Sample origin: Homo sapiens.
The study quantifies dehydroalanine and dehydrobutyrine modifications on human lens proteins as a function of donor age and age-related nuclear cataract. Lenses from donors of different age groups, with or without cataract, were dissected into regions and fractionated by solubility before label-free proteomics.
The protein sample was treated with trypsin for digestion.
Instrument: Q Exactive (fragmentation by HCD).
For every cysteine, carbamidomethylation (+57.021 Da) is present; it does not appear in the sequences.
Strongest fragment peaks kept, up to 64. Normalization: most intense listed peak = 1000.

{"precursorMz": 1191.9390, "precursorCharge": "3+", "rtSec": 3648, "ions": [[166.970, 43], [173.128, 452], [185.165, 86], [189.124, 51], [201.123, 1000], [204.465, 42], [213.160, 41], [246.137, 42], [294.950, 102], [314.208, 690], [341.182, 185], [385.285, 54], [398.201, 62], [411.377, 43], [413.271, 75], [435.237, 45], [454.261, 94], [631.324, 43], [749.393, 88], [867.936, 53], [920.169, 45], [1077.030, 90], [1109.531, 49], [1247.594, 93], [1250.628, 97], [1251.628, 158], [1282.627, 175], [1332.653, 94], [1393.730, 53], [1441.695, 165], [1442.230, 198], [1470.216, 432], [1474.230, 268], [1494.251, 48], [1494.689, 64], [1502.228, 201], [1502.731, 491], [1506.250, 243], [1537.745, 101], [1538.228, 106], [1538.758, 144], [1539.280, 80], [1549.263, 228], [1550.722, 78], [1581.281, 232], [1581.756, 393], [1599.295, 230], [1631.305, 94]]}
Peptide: SIIVSAGPWVAFEQSNFRGEM(ox)FILEKGEYPR
Match confidence: 35%
Annotated peaks: 201.12 -> b2, 314.21 -> b3, 1502.73 -> y25²⁺+i, 173.13 -> a2, 1581.28 -> y27²⁺, 1549.26 -> y27-CH4SO²⁺, 1502.23 -> y25²⁺, 1282.63 -> y21²⁺, 1537.75 -> y26²⁺, 749.39 -> y6, 413.27 -> b4, 435.24 -> y3